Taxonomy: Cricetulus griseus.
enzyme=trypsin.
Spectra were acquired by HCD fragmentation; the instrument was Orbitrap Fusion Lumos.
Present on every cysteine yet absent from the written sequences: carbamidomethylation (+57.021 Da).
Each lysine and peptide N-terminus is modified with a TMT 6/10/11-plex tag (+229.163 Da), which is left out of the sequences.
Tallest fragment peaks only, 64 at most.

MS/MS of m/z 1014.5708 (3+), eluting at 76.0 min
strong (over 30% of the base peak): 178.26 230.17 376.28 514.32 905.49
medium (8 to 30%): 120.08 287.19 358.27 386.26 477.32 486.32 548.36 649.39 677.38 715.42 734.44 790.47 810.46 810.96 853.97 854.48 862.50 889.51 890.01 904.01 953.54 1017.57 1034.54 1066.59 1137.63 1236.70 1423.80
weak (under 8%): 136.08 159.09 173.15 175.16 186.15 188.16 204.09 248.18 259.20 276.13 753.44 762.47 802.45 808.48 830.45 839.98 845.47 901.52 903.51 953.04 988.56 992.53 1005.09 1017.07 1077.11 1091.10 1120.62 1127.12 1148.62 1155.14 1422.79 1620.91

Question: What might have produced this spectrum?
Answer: GVQYLN[Deamidated]EIKDSVVAGFQWATK
Est. probability: 0.99

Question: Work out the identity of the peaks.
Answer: {"376.28": "y1", "477.32": "y2", "548.36": "y3", "734.44": "y4", "862.50": "y5", "1066.59": "y7", "1137.63": "y8", "1236.70": "y9", "1422.79": "y11", "287.19": "b1", "386.26": "b2", "514.32": "b3", "677.38": "b4", "790.47": "b5", "905.49": "b6", "1034.54": "b7", "810.46": "b10²⁺", "853.97": "b11²⁺", "903.51": "b12²⁺", "953.04": "b13²⁺", "988.56": "b14²⁺", "1017.07": "b15²⁺", "845.47": "y5-NH3", "992.53": "y6-NH3", "259.20": "a1", "358.27": "a2", "486.32": "a3", "649.39": "a4", "762.47": "a5", "276.13": "internal FQ", "715.42": "internal N[Deamidated]EIK", "120.08": "imm(F)", "136.08": "imm(Y)", "159.09": "imm(W)", "230.17": "whole tag", "810.96": "b10²⁺ isotope", "854.48": "b11²⁺ isotope", "904.01": "b12²⁺ isotope", "1017.57": "b15²⁺ isotope", "1423.80": "y11 isotope"}

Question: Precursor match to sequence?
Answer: The calculated m/z is 1014.5687, so the error is +2.1 ppm.